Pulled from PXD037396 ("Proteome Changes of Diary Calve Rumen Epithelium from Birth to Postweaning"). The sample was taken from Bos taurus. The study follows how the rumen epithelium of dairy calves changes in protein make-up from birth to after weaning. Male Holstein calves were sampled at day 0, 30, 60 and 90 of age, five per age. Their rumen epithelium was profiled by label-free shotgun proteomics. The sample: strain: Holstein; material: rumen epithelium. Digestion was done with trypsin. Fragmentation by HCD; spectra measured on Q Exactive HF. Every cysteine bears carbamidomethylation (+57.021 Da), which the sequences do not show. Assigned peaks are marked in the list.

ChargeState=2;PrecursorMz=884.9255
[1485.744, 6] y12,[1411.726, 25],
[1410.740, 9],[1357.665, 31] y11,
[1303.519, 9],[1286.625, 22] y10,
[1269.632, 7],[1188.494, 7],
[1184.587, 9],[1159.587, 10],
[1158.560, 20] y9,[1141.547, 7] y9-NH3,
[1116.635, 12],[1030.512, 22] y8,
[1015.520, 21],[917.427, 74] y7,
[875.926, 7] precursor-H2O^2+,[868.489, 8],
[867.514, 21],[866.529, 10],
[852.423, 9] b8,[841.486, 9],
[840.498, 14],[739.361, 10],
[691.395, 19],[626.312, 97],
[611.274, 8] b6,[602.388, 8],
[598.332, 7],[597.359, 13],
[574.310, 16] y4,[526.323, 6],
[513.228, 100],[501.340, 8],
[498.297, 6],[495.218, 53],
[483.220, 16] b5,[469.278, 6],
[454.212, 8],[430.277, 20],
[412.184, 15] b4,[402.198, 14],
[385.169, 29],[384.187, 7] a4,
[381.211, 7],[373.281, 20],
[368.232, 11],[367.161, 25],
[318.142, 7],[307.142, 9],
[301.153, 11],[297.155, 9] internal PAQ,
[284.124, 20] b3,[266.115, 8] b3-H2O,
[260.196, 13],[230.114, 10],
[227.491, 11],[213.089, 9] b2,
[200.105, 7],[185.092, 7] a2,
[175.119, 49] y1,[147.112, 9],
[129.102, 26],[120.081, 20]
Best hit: DPAQAQQLPMDYVHR
Probability: 99%
Mods: none
Elemental formula: C76H117N23O24S
Explained intensity: 32%
Backbone bonds with an ion: 9 of 14
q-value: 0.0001
Protein match: Phenylalanine--tRNA ligase alpha subunit (FARSA, A7MBD4)
Position in protein: 281-295
Protein's organism: Bos taurus
Neutral mass: 1767.836 Da
Residues whose order the peaks leave open: D1-P2, P9-D11, Y12-H14